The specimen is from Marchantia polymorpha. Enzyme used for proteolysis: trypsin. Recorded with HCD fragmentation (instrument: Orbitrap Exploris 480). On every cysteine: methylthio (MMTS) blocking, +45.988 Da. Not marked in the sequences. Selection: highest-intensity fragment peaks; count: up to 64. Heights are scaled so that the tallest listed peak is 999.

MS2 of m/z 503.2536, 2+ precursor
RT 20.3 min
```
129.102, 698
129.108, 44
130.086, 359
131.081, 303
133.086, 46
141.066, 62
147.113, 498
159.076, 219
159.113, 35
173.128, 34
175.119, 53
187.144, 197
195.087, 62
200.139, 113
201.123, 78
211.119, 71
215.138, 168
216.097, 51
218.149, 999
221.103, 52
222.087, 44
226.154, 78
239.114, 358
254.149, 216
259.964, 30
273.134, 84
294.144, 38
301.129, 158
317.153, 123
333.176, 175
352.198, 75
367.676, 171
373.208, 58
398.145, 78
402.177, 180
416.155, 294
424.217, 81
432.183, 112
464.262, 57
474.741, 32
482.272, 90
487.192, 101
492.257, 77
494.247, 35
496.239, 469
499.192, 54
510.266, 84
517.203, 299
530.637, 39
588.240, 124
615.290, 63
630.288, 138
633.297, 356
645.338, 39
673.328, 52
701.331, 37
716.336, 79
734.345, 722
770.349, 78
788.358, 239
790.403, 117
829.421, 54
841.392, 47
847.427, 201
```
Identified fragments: 147.113 is y_1 +K | 218.149 is y_2 +A | 333.176 is y_3 +D | 496.239 is y_4 +Y | 633.297 is y_5 +H | 317.153 is y_5++ | 734.345 is y_6 +T | 367.676 is y_6++ | 847.427 is y_7 +I | 424.217 is y_7++ | 474.741 is y_8++ +T | 159.076 is b_2 +GT | 373.208 is b_4 +IT | 510.266 is b_5 +H | 673.328 is b_6 +Y | 788.358 is b_7 +D | 129.102 is y_1-H2O | 130.086 is y_1-NH3 | 200.139 is y_2-H2O | 201.123 is y_2-NH3 | 615.290 is y_5-H2O | 716.336 is y_6-H2O | 829.421 is y_7-H2O | 141.066 is b_2-H2O | 254.149 is b_3-H2O | 492.257 is b_5-H2O | 770.349 is b_7-H2O | 131.081 is a_2 | 482.272 is a_5 | 645.338 is a_6 | 494.247 is parent-H2O++ | 187.144 is int TI-CO | 211.119 is int TH-CO | 215.138 is int TI | 221.103 is int TH-H2O | 239.114 is int TH | 273.134 is int HY-CO | 301.129 is int HY | 352.198 is int ITH | 402.177 is int THY | 416.155 is int HYD | 487.192 is int HYDA | 517.203 is int THYD
Match: GTITHYDAK
Est. probability: 99%
Mods: none
Monoisotopic mass: 1004.4927 Da
Precursor error: -0.1 ppm
Backbone bonds with an ion: 8 of 8
Measured neutral mass: 1004.493 Da